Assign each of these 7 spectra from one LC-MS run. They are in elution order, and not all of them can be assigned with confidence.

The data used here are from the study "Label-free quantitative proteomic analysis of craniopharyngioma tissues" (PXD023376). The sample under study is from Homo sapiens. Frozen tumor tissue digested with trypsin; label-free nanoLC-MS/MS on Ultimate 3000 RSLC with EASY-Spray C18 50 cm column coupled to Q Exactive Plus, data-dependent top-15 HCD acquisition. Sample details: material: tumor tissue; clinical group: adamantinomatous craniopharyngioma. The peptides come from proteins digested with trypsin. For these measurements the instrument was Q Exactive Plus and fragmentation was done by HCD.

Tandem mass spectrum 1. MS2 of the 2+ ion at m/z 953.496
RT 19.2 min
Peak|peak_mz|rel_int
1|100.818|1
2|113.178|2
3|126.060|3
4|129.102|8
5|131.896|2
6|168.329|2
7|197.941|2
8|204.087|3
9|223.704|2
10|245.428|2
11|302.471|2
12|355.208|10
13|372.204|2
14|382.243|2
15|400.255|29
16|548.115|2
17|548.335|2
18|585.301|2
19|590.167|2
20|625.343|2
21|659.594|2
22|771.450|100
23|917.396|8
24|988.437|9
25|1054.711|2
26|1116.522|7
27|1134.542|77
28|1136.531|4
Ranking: no reliable match
Precursor neutral mass: 1904.977 Da

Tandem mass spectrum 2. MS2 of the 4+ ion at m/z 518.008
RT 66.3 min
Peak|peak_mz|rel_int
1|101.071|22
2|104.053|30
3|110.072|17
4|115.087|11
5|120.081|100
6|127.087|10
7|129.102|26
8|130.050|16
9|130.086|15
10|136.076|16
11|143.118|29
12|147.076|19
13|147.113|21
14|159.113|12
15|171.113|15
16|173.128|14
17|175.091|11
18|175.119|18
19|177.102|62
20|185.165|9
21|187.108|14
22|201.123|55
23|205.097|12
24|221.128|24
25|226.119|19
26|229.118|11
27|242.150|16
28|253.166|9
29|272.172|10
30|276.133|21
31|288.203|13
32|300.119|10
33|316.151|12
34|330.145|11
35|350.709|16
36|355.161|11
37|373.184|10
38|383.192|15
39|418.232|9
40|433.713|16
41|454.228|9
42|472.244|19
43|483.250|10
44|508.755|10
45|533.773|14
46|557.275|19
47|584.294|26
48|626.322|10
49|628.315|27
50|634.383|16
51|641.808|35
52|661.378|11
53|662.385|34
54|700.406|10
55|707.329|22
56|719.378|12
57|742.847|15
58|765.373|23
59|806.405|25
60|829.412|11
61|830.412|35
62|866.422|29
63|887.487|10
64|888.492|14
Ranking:
* VGLSDIAMDTTVTHATSHGR (confidence 99%)
Calculated monoisotopic mass: 2068.0008 Da | Protein's organism: Homo sapiens | Precursor neutral mass: 2068.003 Da
Explained peaks:
* 104.053 = M immonium
* 110.072 = H immonium
* 129.102 = a2+
* 175.119 = y1+
* 316.151 = int. LSD
* 383.192 = y7++
* 433.713 = y8++
* 454.228 = b5-H2O+
* 472.244 = b5+
* 483.250 = y9++
* 533.773 = y10++
* 557.275 = y5+
* 584.294 = y11++
* 628.315 = y6+
* 641.808 = y12++
* 707.329 = y13++
* 742.847 = y14++
* 765.373 = y7+
* 866.422 = y8+

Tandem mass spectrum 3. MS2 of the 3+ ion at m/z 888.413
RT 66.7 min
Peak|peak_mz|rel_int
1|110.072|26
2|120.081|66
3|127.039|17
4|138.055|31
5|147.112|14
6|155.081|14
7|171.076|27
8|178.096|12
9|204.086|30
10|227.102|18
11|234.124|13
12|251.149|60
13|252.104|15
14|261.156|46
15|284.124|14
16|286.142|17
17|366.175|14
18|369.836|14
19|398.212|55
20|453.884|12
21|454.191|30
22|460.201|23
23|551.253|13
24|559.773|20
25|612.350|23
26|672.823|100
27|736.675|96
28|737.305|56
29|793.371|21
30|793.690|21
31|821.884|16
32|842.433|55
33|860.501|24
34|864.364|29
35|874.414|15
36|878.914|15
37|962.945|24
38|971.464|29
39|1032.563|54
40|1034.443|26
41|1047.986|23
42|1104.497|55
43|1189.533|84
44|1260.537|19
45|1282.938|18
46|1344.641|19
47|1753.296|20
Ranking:
* DGLP[+15.9949]GP[+15.9949]P[+15.9949]GP[+15.9949]P[+15.9949]GP[+15.9949]PSPEFETETLHNK (confidence 25%)
* DGLP[+15.9949]GP[+15.9949]P[+15.9949]GP[+15.9949]P[+15.9949]GPP[+15.9949]SPEFETETLHNK (confidence 25%)
* DGLP[+15.9949]GP[+15.9949]P[+15.9949]GPP[+15.9949]GP[+15.9949]P[+15.9949]SPEFETETLHNK (confidence 25%)
Too few site-determining ions to place the modification firmly.
Precursor neutral mass: 2662.217 Da
Explained peaks, assuming the first:
* 110.072 = H immonium
* 120.081 = F immonium
* 147.112 = y1+
* 171.076 = int. P[+15.9949]G
* 227.102 = int. P[+15.9949]P[+15.9949]
* 251.149 = int. LH
* 261.156 = y2+
* 284.124 = int. P[+15.9949]GP[+15.9949]
* 286.142 = b3+
* 398.212 = y3+
* 454.191 = int. P[+15.9949]GP[+15.9949]P[+15.9949]G
* 551.253 = b6-H2O+
* 559.773 = y9++
* 612.350 = y5+
* 672.823 = y11++
* 842.433 = y7+
* 962.945 = y17++
* 971.464 = y8+
* 1047.986 = y19++
* 1104.497 = y20++
* 1189.533 = y22++
* 1344.641 = y11+

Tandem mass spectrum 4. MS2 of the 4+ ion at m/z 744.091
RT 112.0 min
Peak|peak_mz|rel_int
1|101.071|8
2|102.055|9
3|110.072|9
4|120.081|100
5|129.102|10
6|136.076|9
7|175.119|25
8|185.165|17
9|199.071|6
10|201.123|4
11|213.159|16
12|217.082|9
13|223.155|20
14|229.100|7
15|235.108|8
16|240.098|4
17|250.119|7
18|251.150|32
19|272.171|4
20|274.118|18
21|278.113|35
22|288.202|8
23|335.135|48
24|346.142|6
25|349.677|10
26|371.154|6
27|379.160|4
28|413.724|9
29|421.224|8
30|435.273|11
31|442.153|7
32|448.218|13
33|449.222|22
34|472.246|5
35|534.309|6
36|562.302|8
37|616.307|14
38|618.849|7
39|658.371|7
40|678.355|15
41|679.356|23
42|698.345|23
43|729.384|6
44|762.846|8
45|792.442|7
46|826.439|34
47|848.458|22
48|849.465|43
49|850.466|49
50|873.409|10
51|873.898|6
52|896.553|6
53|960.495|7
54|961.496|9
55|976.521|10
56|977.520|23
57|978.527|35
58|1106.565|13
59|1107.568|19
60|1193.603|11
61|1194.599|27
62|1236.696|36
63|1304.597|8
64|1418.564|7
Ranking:
* AC[+57.0215]KPDLSAETPMFPGN[+0.9840]GDEQPLTENPR picked at isotope +1 (confidence 55%)
Precursor neutral mass: 2972.335 Da (M+1 peak)
Explained peaks:
* 101.071 = Q immonium
* 102.055 = E immonium
* 120.081 = F immonium
* 175.119 = y1+
* 272.171 = y2+
* 278.113 = b5-NH3++
* 413.724 = y7++
* 442.153 = int. PGN[+0.9840]GD
* 616.307 = y5+
* 729.384 = y6+
* 762.846 = y14++
* 826.439 = y7+

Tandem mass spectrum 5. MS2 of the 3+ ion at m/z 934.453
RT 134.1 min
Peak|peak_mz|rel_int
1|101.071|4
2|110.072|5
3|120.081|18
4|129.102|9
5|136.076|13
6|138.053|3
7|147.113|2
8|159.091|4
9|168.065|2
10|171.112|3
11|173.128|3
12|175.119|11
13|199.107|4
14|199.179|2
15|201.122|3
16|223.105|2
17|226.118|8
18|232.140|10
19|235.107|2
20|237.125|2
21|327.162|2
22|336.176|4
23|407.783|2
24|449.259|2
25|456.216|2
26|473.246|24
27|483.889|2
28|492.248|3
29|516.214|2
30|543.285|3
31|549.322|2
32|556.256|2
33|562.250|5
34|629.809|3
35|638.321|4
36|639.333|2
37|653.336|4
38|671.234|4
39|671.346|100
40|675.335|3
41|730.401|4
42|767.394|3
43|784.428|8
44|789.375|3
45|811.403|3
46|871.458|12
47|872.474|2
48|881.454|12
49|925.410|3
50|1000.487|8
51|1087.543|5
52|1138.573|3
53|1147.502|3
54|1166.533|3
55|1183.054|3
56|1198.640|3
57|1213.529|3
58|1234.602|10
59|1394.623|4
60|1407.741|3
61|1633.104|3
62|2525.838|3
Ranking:
* KYSFLQNPQTSLC[+57.0215]FSESIPTPSNR (confidence 99%)
Calculated monoisotopic mass: 2800.3490 Da | Precursor neutral mass: 2800.337 Da
Explained peaks:
* 101.071 = Q immonium
* 120.081 = F immonium
* 136.076 = Y immonium
* 171.112 = int. PT-CO
* 173.128 = int. SL-CO
* 175.119 = y1+
* 199.107 = int. PT
* 201.122 = int. SL
* 226.118 = int. PQ
* 235.107 = int. SF
* 237.125 = y4++
* 336.176 = y6++
* 456.216 = y4-NH3+
* 473.246 = y4+
* 492.248 = y9-NH3++
* 653.336 = y6-H2O+
* 671.346 = y6+
* 767.394 = b6+
* 784.428 = y7+
* 789.375 = y14-NH3++
* 871.458 = y8+
* 881.454 = b7+
* 1000.487 = y9+
* 1087.543 = y10+
* 1138.573 = y20++
* 1234.602 = y11+
* 1394.623 = y12+
* 1407.741 = b12+

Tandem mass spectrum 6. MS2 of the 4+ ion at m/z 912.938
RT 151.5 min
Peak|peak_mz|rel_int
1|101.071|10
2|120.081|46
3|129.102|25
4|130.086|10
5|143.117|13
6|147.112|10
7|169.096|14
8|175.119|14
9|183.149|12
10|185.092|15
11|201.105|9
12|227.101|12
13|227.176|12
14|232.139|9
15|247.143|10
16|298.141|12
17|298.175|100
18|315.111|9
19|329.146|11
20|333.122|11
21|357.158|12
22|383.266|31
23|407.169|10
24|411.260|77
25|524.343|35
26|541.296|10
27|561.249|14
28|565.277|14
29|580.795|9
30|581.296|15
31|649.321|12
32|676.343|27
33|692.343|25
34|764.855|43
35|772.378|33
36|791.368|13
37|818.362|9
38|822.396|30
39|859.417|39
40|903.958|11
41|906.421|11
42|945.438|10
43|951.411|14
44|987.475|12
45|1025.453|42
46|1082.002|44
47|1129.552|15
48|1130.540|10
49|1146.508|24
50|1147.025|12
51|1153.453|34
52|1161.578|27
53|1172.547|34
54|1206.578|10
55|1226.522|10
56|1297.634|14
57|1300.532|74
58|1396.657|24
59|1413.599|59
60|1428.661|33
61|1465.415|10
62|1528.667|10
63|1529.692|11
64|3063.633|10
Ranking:
* FVC[+57.0215]TALPPEAVHAGC[+57.0215]PLPAMPMQGGAQSPEEELR picked at isotope +1 (confidence 90%)
Calculated monoisotopic mass: 3646.7041 Da | Protein's organism: Homo sapiens | Precursor neutral mass: 3647.723 Da (M+1 peak)
Explained peaks:
* 101.071 = Q immonium
* 120.081 = F immonium
* 175.119 = y1+
* 247.143 = b2+
* 298.141 = int. PEA
* 315.111 = int. GC[+57.0215]P
* 333.122 = int. C[+57.0215]TA
* 357.158 = int. PMQ
* 407.169 = b3+
* 561.249 = b5-H2O+
* 692.343 = b6+
* 764.855 = y14++
* 772.378 = y6+
* 859.417 = y7+
* 987.475 = y8+
* 1172.547 = y11+

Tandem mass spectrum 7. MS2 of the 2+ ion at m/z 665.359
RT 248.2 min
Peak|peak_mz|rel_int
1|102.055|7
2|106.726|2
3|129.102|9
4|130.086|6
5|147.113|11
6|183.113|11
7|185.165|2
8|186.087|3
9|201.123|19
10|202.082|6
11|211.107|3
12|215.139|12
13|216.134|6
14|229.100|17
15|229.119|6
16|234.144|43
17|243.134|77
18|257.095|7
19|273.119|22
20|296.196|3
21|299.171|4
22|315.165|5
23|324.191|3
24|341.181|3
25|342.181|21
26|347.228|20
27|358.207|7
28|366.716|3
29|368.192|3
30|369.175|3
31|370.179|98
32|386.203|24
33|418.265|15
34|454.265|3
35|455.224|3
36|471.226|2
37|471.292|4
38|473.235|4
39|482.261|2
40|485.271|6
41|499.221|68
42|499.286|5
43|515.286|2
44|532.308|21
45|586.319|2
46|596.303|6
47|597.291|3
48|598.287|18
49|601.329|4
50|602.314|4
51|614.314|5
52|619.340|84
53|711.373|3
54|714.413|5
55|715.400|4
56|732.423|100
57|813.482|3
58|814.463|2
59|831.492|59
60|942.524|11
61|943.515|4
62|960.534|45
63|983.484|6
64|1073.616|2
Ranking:
* C[+39.9949]IIEVLSNALSK (confidence 75%)
Precursor neutral mass: 1328.703 Da
Explained peaks:
* 102.055 = E immonium
* 129.102 = y1-H2O+
* 130.086 = y1-NH3+
* 147.113 = y1+
* 183.113 = int. LS-H2O
* 186.087 = int. NA
* 201.123 = int. LS
* 202.082 = int. SN
* 211.107 = int. EV-H2O
* 215.139 = int. IE-CO
* 216.134 = y2-H2O+
* 229.100 = a2+
* 229.119 = int. EV
* 234.144 = y2+
* 243.134 = int. IE
* 257.095 = b2+
* 273.119 = int. SNA
* 299.171 = int. NAL
* 315.165 = int. LSN
* 342.181 = a3+
* 347.228 = y3+
* 366.716 = y7++
* 370.179 = b3+
* 386.203 = int. LSNA
* 418.265 = y4+
* 471.226 = a4+
* 499.221 = b4+
* 515.286 = y5-NH3+
* 532.308 = y5+
* 598.287 = b5+
* 601.329 = y6-H2O+
* 602.314 = y6-NH3+
* 619.340 = y6+
* 711.373 = b6+
* 714.413 = y7-H2O+
* 715.400 = y7-NH3+
* 732.423 = y7+
* 813.482 = y8-H2O+
* 814.463 = y8-NH3+
* 831.492 = y8+
* 942.524 = y9-H2O+
* 943.515 = y9-NH3+
* 960.534 = y9+
* 983.484 = b9+
* 1073.616 = y10+